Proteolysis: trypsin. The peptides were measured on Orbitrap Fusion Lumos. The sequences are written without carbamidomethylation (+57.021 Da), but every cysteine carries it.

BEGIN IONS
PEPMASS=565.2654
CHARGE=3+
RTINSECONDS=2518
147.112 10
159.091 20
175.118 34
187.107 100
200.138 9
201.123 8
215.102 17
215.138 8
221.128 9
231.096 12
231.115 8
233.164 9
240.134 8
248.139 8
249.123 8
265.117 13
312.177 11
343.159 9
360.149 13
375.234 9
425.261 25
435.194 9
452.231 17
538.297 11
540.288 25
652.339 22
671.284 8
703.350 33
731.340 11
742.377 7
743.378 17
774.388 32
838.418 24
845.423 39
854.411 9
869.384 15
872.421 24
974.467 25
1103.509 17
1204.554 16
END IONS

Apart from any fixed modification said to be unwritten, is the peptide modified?
No.

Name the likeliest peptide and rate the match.
DVQFTEEAAYDLHR
Posterior probability: 0.99
Close rivals: -

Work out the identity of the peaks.
y1 (175.118), a2 (187.107), b2 (215.102), int. FT-CO (221.128), int. TE (231.096), int. FT (249.123), y2 (312.177), b3 (343.159), y3 (425.261), y4 (540.288), y5 (703.350), y12-H2O(2+) (731.340), y6 (774.388), y7 (845.423), y8 (974.467), y9 (1103.509), y10 (1204.554)

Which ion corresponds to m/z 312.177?
What appears at m/z 312.177 is y2, namely the last 2 residues (HR), charge 1+.

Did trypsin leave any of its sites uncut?
None.

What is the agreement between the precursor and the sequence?
Referenced to the computed m/z of 565.2654, the error is 0.0 ppm.

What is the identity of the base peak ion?
m/z 187.107 is a2: the first 2 residues (DV), charge 1+, minus CO.